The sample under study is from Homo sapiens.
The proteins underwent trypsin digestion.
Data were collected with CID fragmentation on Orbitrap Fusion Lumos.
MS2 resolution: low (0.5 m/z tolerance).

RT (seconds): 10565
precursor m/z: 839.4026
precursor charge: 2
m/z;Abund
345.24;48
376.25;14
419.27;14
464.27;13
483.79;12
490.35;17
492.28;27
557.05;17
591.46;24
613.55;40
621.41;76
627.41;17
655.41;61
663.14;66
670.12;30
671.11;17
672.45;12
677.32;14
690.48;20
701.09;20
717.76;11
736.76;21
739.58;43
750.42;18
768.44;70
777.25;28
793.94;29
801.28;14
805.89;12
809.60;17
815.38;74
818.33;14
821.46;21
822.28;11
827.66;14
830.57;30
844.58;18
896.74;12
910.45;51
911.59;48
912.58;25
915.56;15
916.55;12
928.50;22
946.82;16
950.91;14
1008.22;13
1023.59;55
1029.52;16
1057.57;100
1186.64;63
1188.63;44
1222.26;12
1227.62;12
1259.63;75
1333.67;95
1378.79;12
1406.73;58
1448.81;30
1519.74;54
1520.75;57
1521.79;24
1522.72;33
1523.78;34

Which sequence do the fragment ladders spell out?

For precursor m/z 839.4026 and charge 2+: neutral mass 1676.791 Da.

y series, C-terminal end first, starting from the mass of water plus a proton (19.018):
y(n) 419.27: +400.25 = an open gap
y(n) 490.35: +71.08 = A
y(n) 621.41: +131.06 = M
y(n) 750.42: +129.01 = E
y(n) 910.45: +160.03 = C(+57.02)
y(n) 1023.59: +113.14 = L/I
y(n) 1186.64: +163.05 = Y
y(n) 1333.67: +147.03 = F
From the final y ion to the whole peptide (MH+): 344.13 = D with the terminal +229.16

b ions read from the N-terminal end; the starting point is a proton (1.007):
b1 345.24: +344.23 = D with the terminal +229.16
b2 492.28: +147.04 = F
b3 655.41: +163.13 = Y
b4 768.44: +113.03 = L/I
b5 928.50: +160.06 = C(+57.02)
b6 1057.57: +129.07 = E
b7 1188.63: +131.06 = M
b8 1259.63: +71.00 = A
b9 1406.73: +147.10 = F
Final b -> MH+ less water: 253.06 = a gap that fits P + R (order open)

So far the sequence reads (+229.16)-DFYLC(+57.02)EMAF[253.06 Da], with masses in place of the unread parts. L = Leu or Ile.

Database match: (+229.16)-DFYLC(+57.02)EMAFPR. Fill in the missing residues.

PR accounts for the 253.06 gap (calc. 253.154).
Total: 1676.789 Da calculated, 1676.791 Da from the precursor.

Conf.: 0.99
Explained peaks: 419.27: y3; 490.35: y4; 621.41: y5; 750.42: y6; 910.45: y7; 1023.59: y8; 1186.64: y9; 1333.67: y10; 345.24: b1; 492.28: b2; 655.41: b3; 768.44: b4; 928.50: b5; 1057.57: b6; 1188.63: b7; 1259.63: b8; 1406.73: b9; 464.27: a2; 627.41: a3; 1029.52: a6; 830.57: parent-H2O++